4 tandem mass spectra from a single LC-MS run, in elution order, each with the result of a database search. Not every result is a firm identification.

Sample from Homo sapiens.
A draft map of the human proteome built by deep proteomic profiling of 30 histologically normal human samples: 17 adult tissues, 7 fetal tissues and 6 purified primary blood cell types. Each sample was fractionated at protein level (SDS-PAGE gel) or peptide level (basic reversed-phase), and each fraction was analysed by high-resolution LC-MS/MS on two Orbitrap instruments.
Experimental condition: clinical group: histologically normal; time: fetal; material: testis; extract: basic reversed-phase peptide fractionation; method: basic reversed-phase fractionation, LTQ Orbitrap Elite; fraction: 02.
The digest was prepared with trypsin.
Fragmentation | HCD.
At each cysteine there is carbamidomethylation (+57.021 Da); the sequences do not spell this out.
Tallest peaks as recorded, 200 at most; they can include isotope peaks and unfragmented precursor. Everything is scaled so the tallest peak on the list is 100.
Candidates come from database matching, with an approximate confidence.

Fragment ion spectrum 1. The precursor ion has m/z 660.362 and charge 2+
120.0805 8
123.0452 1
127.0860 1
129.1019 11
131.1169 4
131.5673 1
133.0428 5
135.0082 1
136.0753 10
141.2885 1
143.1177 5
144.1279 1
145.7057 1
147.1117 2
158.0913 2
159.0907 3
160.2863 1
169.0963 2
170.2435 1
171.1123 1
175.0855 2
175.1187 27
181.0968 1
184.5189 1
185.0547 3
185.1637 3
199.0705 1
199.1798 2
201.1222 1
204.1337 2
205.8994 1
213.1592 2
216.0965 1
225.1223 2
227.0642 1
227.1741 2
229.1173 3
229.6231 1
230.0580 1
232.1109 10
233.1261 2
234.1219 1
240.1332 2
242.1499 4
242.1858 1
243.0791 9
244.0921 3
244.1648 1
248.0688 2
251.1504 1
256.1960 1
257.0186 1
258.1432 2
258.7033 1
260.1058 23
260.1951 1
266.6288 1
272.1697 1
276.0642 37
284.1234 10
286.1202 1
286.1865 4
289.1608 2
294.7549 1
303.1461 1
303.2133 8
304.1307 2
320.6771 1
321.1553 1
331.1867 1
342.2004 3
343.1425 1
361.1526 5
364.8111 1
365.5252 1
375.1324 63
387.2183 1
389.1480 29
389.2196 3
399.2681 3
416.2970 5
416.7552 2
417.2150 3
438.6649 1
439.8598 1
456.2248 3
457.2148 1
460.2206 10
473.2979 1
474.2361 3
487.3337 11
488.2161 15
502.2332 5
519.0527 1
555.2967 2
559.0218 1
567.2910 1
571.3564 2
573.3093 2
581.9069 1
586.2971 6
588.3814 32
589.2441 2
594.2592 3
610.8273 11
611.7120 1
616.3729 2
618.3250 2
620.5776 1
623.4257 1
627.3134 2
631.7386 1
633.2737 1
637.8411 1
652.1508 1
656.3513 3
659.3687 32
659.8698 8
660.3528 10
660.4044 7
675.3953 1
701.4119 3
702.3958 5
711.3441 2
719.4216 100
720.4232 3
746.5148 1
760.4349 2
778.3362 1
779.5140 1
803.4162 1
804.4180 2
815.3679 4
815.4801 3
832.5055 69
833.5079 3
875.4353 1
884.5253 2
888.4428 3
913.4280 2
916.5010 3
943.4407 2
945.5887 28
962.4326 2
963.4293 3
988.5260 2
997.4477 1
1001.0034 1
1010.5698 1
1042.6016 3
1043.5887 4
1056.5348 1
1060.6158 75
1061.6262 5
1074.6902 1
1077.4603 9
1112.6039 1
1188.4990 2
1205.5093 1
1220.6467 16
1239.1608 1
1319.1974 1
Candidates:
  VCDLIMTAIKR (secure, 99%)
Intensity explained: 68% | Protein: E3 ubiquitin-protein ligase HUWE1 (HUWE1, Q7Z6Z7) | Position in protein: 1461-1471 | Organism: Homo sapiens | Observed mass: 1318.709 Da
Ions assigned: 133.0428 [immonium C(cam)]; 158.0913 [y1-NH3]; 175.1187 [y1]; 199.1798 [int(LI-CO)]; 201.1222 [int(DL-CO)]; 227.1741 [int(LI)]; 229.1173 [int(DL)]; 232.1109 [a2]; 242.1858 [int(IK)]; 248.0688 [int(CD-CO)]; 260.1058 [b2]; 276.0642 [int(CD)]; 286.1202 [int(MTA-H2O)]; 286.1865 [y2-NH3]; 303.2133 [y2]; 304.1307 [int(MTA)]; 342.2004 [int(DLI)]; 375.1324 [b3]; 389.1480 [int(CDL)]; 399.2681 [y3-NH3]; 416.2970 [y3]; 416.7552 [y7++]; 417.2150 [int(IMTA)]; 460.2206 [a4]; 473.2979 [y8++]; 487.3337 [y4]; 488.2161 [b4]; 502.2332 [int(CDLI)]; 571.3564 [y5-NH3]; 573.3093 [b10++]; 588.3814 [y5]; 610.8273 [y10++]; 701.4119 [y6-H2O]; 702.3958 [y6-NH3]; 719.4216 [y6]; 720.4232 [y6 isotope]; 815.4801 [y7-NH3]; 832.5055 [y7]; 833.5079 [y7 isotope]; 945.5887 [y8]; 1042.6016 [y9-H2O]; 1043.5887 [y9-NH3]; 1060.6158 [y9]; 1061.6262 [y9 isotope]; 1220.6467 [y10]

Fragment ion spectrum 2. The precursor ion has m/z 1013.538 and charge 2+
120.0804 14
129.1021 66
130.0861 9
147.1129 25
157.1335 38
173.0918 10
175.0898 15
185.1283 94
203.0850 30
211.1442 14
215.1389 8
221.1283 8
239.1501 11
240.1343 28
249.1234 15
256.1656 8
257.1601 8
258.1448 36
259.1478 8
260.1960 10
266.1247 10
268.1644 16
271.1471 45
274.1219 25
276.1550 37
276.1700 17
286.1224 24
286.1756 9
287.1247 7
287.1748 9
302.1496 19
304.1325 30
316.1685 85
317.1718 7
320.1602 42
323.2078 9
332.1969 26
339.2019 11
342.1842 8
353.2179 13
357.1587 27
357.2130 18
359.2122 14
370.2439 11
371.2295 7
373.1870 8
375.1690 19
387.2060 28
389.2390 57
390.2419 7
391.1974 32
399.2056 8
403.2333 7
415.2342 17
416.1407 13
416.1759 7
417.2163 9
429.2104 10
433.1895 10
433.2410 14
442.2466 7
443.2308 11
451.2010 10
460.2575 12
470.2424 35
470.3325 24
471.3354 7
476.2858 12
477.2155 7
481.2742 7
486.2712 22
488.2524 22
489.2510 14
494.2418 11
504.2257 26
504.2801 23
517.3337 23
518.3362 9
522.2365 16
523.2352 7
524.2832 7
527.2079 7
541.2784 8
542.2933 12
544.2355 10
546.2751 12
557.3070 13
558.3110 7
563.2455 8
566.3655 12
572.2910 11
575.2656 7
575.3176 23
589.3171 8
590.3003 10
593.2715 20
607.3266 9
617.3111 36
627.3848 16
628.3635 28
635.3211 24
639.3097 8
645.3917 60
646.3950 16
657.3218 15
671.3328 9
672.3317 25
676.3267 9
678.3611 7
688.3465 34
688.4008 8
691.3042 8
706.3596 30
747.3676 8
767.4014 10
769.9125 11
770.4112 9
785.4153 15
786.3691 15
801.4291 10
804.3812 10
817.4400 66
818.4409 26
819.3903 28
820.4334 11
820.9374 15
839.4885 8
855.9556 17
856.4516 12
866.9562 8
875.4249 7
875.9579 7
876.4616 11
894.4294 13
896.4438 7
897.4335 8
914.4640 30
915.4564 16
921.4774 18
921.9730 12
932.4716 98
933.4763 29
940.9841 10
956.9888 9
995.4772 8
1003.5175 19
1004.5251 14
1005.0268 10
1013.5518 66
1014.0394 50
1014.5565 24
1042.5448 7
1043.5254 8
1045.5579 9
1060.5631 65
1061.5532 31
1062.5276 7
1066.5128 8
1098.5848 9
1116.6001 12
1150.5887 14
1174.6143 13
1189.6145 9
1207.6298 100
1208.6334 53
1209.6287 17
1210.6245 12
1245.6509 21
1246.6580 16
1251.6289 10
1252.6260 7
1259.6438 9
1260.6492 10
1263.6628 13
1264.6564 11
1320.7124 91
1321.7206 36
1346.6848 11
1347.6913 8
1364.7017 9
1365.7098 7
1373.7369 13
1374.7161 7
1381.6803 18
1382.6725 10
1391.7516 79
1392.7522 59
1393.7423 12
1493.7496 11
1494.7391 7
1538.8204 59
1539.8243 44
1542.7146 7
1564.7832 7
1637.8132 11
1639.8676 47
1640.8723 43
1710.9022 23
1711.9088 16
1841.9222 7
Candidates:
  LAMATFALFKDGDQKLEK (secure, 99%)
Intensity explained: 65% | Protein: Steroid 17-alpha-hydroxylase/17,20 lyase (CYP17A1, P05093) | Position in protein: 127-144 | Organism: Homo sapiens | Observed mass: 2025.061 Da
Ions assigned: 120.0804 [immonium F]; 129.1021 [y1-H2O]; 130.0861 [y1-NH3]; 147.1129 [y1]; 157.1335 [a2]; 173.0918 [int(AT)]; 175.0898 [int(AM-CO)]; 185.1283 [b2]; 203.0850 [int(AM)]; 221.1283 [int(TF-CO)]; 249.1234 [int(TF)]; 257.1601 [int(QK)]; 258.1448 [y2-H2O]; 259.1478 [y2-H2O isotope]; 274.1219 [int(AMA)]; 276.1550 [y2]; 276.1700 [int(FK)]; 286.1224 [int(MAT-H2O)]; 287.1247 [int(MAT-H2O) isotope]; 302.1496 [int(ATF-H2O)]; 304.1325 [int(MAT)]; 316.1685 [b3]; 317.1718 [b3 isotope]; 320.1602 [int(ATF)]; 332.1969 [int(FAL)]; 359.2122 [a4]; 370.2439 [int(QKL)]; 371.2295 [y3-H2O]; 375.1690 [int(AMAT)]; 387.2060 [b4]; 389.2390 [y3]; 390.2419 [y3 isotope]; 391.1974 [int(FKD)]; 416.1407 [int(DGDQ)]; 416.1759 [int(KDGD)]; 429.2104 [int(GDQK)]; 433.2410 [int(TFAL)]; 451.2010 [int(MATF)]; 460.2575 [a5]; 470.2424 [b5-H2O]; 488.2524 [b5]; 489.2510 [b5 isotope]; 504.2801 [int(LFKD)]; 517.3337 [y4]; 518.3362 [y4 isotope]; 607.3266 [a6]; 617.3111 [b6-H2O]; 627.3848 [y5-H2O]; 628.3635 [y5-NH3]; 635.3211 [b6]; 645.3917 [y5]; 646.3950 [y5 isotope]; 678.3611 [a7]; 688.3465 [b7-H2O]; 706.3596 [b7]; 769.9125 [y13++]; 770.4112 [y13++ isotope]; 801.4291 [b8-H2O]; 817.4400 [y7]; 818.4409 [y7 isotope]; 820.4334 [y14++]; 820.9374 [y14++ isotope]; 855.9556 [y15++]; 856.4516 [y15++ isotope]; 866.9562 [b16-H2O++]; 875.9579 [b16++]; 876.4616 [b16++ isotope]; 914.4640 [y8-H2O]; 921.4774 [y16++]; 921.9730 [y16++ isotope]; 932.4716 [y8]; 933.4763 [y8 isotope]; 956.9888 [y17++]; 1042.5448 [y9-H2O]; 1060.5631 [y9]; 1189.6145 [y10-H2O]; 1207.6298 [y10]; 1208.6334 [y10 isotope]; 1209.6287 [y10 2nd isotope]; 1210.6245 [y10 3rd isotope]; 1320.7124 [y11]; 1321.7206 [y11 isotope]; 1373.7369 [y12-H2O]; 1374.7161 [y12-NH3]; 1381.6803 [b13]; 1382.6725 [b13 isotope]; 1391.7516 [y12]; 1392.7522 [y12 isotope]; 1538.8204 [y13]; 1539.8243 [y13 isotope]; 1639.8676 [y14]; 1640.8723 [y14 isotope]; 1710.9022 [y15]; 1711.9088 [y15 isotope]

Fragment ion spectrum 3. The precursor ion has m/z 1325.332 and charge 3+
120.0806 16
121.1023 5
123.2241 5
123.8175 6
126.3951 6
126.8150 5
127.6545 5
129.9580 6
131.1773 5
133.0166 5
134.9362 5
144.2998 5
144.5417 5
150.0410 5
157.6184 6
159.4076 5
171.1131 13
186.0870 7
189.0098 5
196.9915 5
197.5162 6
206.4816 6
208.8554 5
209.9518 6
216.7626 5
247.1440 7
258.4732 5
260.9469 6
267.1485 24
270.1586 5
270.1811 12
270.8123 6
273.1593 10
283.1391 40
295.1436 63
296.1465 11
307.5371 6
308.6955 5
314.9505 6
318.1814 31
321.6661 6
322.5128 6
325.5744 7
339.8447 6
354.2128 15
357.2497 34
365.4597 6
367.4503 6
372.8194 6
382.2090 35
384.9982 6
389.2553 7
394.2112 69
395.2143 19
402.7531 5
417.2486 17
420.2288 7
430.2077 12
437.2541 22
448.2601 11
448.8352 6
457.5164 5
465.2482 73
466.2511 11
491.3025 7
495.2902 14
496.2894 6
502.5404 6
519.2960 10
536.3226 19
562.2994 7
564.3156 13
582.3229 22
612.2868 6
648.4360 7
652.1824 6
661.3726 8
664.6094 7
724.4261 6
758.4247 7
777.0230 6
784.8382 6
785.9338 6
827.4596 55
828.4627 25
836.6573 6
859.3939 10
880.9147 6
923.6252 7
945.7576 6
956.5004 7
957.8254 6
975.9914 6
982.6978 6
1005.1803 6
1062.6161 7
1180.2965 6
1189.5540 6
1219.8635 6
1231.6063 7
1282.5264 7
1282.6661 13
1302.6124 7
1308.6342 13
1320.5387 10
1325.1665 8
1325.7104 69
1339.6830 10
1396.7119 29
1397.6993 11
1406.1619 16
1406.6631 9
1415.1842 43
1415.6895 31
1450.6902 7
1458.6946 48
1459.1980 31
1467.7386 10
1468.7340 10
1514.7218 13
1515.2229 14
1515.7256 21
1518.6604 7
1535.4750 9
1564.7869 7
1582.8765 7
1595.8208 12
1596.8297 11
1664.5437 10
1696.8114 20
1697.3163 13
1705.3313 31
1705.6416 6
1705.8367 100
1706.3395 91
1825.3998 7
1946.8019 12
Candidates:
  FFVAVPGQVISPQSSSSGTDLTGDKAGPSAQEPGSQTPLK as its M+1 isotope (uncertain, 55%)
  FFVAVPGQVISPQ[Deamidated]SSSSGTDLTGDKAGPSAQEPGSQTPLK (outside chance, 30%)
Protein: C-Jun-amino-terminal kinase-interacting protein 4 (SPAG9, O60271) | Position in protein: 1228-1267 | Organism: Homo sapiens | Observed mass: 3972.974 Da (M+1 peak)
Ions assigned for the first candidate: 120.0806 [immonium F]; 267.1485 [a2]; 270.1811 [int(VAV)]; 283.1391 [int(PGQ)]; 295.1436 [b2]; 296.1465 [b2 isotope]; 318.1814 [int(FVA)]; 354.2128 [int(KAGP)]; 357.2497 [y3]; 382.2090 [int(VPGQ)]; 394.2112 [b3]; 395.2143 [b3 isotope]; 417.2486 [int(FVAV)]; 437.2541 [a4]; 465.2482 [b4]; 466.2511 [b4 isotope]; 495.2902 [int(PGQVI)]; 496.2894 [int(PGQVI) isotope]; 536.3226 [a5]; 564.3156 [b5]; 582.3229 [int(PGQVIS)]; 661.3726 [b6]; 827.4596 [y8]; 828.4627 [y8 isotope]; 956.5004 [y9]; 1308.6342 [b27-H2O++]; 1339.6830 [y13]; 1396.7119 [y14]; 1406.1619 [y29-NH3++]; 1406.6631 [y29-NH3++ isotope]; 1467.7386 [y15]; 1468.7340 [y15 isotope]; 1514.7218 [y31++]; 1515.2229 [y31++ isotope]; 1515.7256 [y31++ 2nd isotope]; 1595.8208 [y16]; 1596.8297 [y16 isotope]; 1696.8114 [y35-NH3++]; 1697.3163 [y35-NH3++ isotope]; 1705.3313 [y35++]; 1705.8367 [y35++ isotope]; 1706.3395 [y35++ 2nd isotope]

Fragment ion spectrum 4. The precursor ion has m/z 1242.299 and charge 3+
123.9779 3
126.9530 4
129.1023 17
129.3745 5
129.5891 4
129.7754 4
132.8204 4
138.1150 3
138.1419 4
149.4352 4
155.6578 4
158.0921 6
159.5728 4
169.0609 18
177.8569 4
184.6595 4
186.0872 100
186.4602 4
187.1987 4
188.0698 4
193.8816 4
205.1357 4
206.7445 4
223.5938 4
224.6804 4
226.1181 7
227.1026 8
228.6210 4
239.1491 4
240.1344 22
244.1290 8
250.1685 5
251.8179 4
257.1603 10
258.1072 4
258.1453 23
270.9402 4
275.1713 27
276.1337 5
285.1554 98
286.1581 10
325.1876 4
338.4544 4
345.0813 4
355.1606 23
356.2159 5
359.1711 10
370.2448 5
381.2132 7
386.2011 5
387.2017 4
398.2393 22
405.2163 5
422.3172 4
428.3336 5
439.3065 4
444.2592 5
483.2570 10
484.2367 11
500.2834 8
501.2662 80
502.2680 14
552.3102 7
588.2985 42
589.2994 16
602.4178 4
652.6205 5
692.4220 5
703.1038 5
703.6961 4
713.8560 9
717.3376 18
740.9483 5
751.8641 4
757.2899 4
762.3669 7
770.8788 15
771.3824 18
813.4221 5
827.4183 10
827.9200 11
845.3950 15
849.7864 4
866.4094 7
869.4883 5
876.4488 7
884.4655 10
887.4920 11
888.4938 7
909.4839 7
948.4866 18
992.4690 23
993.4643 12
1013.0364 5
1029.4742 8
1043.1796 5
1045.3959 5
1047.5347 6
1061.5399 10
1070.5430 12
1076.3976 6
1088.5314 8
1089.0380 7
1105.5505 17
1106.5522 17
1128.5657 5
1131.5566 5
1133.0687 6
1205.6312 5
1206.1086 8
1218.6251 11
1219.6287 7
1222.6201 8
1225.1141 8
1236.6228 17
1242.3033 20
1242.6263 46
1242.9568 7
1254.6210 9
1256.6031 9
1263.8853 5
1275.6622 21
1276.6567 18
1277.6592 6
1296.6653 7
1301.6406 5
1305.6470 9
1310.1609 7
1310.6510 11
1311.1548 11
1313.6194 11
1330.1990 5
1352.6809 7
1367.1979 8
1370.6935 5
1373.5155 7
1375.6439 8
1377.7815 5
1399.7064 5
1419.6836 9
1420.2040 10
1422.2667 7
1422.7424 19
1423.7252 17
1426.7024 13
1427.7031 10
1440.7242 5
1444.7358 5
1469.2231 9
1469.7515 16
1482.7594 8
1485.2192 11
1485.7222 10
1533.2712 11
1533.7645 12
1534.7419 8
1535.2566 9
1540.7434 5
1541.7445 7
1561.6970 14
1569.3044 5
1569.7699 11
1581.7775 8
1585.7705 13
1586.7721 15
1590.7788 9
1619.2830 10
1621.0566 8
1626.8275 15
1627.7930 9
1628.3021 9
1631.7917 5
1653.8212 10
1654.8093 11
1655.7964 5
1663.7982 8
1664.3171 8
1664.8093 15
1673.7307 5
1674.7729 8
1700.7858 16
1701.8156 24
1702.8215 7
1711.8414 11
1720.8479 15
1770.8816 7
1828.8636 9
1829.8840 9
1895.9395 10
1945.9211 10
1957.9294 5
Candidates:
  GQVLFDKVCEHLNLLEKDYFGLLFQESPEQK as its M+1 isotope (uncertain, 60%)
  GQVLFDKVCEHLN[Deamidated]LLEKDYFGLLFQESPEQK (outside chance, 30%)
Protein: Band 4.1-like protein 2 (EPB41L2, O43491) | Position in protein: 240-270 | Organism: Homo sapiens | Observed mass: 3723.875 Da (M+1 peak)
Ions assigned for the first candidate: 129.1023 [y1-H2O]; 158.0921 [a2]; 169.0609 [b2-NH3]; 186.0872 [b2]; 227.1026 [int(PE)]; 244.1290 [int(DK)]; 257.1603 [a3]; 258.1072 [int(QE)]; 258.1453 [y2-NH3]; 275.1713 [y2]; 276.1337 [int(FQ)]; 285.1554 [b3]; 286.1581 [b3 isotope]; 355.1606 [int(PEQ)]; 356.2159 [int(LLE)]; 359.1711 [y6++]; 370.2448 [a4]; 381.2132 [b4-NH3]; 386.2011 [y3-H2O]; 398.2393 [b4]; 444.2592 [b8++]; 483.2570 [y4-H2O]; 484.2367 [y4-NH3]; 501.2662 [y4]; 502.2680 [y4 isotope]; 588.2985 [y5]; 589.2994 [y5 isotope]; 713.8560 [b12++]; 717.3376 [y6]; 762.3669 [b13-NH3++]; 770.8788 [b13++]; 771.3824 [b13++ isotope]; 827.4183 [b14++]; 827.9200 [b14++ isotope]; 845.3950 [y7]; 869.4883 [b8-H2O]; 887.4920 [b8]; 888.4938 [b8 isotope]; 948.4866 [b16++]; 992.4690 [y8]; 993.4643 [y8 isotope]; 1047.5347 [b9]; 1061.5399 [b18-NH3++]; 1088.5314 [y9-NH3]; 1105.5505 [y9]; 1106.5522 [y9 isotope]; 1206.1086 [y20++]; 1218.6251 [y10]; 1219.6287 [y10 isotope]; 1225.1141 [b20++]; 1275.6622 [y11]; 1276.6567 [y11 isotope]; 1277.6592 [y11 2nd isotope]; 1301.6406 [b22-NH3++]; 1310.1609 [b22++]; 1313.6194 [b11]; 1330.1990 [y22-H2O++]; 1422.7424 [y12]; 1426.7024 [b12]; 1427.7031 [b12 isotope]; 1540.7434 [b13]; 1541.7445 [b13 isotope]; 1581.7775 [y26-NH3++]; 1585.7705 [y13]; 1586.7721 [y13 isotope]; 1653.8212 [b14]; 1654.8093 [y27-H2O++]; 1663.7982 [y27++]; 1700.7858 [y14]; 1711.8414 [y28-NH3++]; 1895.9395 [b16]; 1957.9294 [y16]